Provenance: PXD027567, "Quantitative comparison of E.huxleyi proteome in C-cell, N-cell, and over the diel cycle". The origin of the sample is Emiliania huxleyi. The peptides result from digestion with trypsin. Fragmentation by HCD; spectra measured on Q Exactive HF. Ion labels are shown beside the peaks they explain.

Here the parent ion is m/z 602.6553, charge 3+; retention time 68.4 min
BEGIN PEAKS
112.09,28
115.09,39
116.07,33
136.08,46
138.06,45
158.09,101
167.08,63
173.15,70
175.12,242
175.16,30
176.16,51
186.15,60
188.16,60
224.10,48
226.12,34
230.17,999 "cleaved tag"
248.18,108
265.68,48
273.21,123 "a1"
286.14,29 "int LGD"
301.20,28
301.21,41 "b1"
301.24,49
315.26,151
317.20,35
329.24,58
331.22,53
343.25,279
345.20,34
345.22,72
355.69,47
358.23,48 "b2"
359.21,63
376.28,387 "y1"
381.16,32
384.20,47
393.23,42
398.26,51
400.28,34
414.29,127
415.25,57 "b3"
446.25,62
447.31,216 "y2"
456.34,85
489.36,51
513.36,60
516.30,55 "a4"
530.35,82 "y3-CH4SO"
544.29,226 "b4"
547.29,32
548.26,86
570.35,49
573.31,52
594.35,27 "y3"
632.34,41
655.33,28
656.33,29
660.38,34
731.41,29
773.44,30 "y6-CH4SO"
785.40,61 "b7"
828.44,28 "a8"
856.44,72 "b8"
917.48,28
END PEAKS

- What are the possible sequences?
  [+229.1629]-AGGEPSGALGDAM[+15.9949]AK[+229.1629], 99%

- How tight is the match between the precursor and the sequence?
  From the calculated m/z, 602.6538, an error of +2.5 ppm follows.

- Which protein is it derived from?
  superoxide dismutase (SOD2A, R1F8C0), residues 153 to 167; it is shared, with other genes numbering 1.